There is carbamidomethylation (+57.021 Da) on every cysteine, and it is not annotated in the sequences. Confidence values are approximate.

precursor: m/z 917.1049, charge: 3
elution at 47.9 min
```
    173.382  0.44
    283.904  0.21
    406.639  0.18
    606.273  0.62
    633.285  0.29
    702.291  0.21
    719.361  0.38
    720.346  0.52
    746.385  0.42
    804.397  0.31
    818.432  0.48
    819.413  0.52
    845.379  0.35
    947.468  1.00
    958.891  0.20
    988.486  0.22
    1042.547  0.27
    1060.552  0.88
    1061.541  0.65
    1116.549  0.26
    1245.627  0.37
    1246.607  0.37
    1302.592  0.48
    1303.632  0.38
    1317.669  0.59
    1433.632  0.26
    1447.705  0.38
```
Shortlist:
#1 AAN(+0.98)FLDLGGGAGADAMANALEVINTDEK [80%]
Neutral mass: 2748.293 Da
Peak annotations: 606.273 -> y5, 719.361 -> y6, 818.432 -> y7, 947.468 -> y8, 1060.552 -> y9, 1245.627 -> y11, 1447.705 -> y13, 1246.607 -> y25²⁺, 633.285 -> b6, 746.385 -> b7, 988.486 -> b11, 1116.549 -> b13, 1302.592 -> b15, 1433.632 -> b16, 1042.547 -> y9-H2O

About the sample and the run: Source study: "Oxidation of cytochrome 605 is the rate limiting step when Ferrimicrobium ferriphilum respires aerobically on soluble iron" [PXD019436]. The sample is from Ferrimicrobium acidiphilum DSM 19497. Enzyme: trypsin. Precursors were fragmented using HCD; instrument: Orbitrap Fusion.